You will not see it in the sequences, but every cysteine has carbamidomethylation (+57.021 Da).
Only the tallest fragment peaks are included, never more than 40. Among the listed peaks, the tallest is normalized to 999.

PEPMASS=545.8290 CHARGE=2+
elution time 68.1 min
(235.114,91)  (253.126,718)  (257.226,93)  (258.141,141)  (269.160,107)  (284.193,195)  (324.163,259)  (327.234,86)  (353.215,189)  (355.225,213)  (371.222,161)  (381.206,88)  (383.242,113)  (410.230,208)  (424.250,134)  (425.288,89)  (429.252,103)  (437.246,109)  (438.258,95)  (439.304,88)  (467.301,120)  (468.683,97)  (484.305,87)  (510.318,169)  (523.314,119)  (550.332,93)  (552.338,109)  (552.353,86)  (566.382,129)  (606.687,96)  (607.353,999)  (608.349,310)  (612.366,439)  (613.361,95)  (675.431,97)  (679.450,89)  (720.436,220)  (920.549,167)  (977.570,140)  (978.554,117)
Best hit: IGSLLGLLAPH
Confidence: 99%
Mods: none; Chemical formula: C51H87N13O13; Calculated mass: 1089.6546 Da; Precursor mass error: -10.2 ppm; Explained intensity: 52%; Bonds covered: 9 of 10; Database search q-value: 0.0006; Observed mass: 1089.643 Da; Cleavage: one end was not made by the enzyme
Explained peaks:
(235.114,91) [y2-H2O]  (253.126,718) [y2]  (257.226,93) [?]  (258.141,141) [b3]  (269.160,107) [?]  (284.193,195) [internal LLG]  (324.163,259) [y3]  (327.234,86) [?]  (353.215,189) [b4-H2O]  (355.225,213) [?]  (371.222,161) [b4]  (381.206,88) [?]  (383.242,113) [?]  (410.230,208) [?]  (424.250,134) [?]  (425.288,89) [?]  (429.252,103) [?]  (437.246,109) [y4]  (438.258,95) [?]  (439.304,88) [?]  (467.301,120) [?]  (468.683,97) [?]  (484.305,87) [b5]  (510.318,169) [?]  (523.314,119) [b6-H2O]  (550.332,93) [y5]  (552.338,109) [?]  (552.353,86) [?]  (566.382,129) [?]  (606.687,96) [?]  (607.353,999) [y6]  (608.349,310) [?]  (612.366,439) [?]  (613.361,95) [?]  (675.431,97) [?]  (679.450,89) [?]  (720.436,220) [y7]  (920.549,167) [y9]  (977.570,140) [y10]  (978.554,117) [?]

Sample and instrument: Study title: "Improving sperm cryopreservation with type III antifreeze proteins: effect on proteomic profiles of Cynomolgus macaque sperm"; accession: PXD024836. The sample: organism: Macaca fascicularis; material: sperm. Digestion was done with trypsin. Data were collected on timsTOF Pro.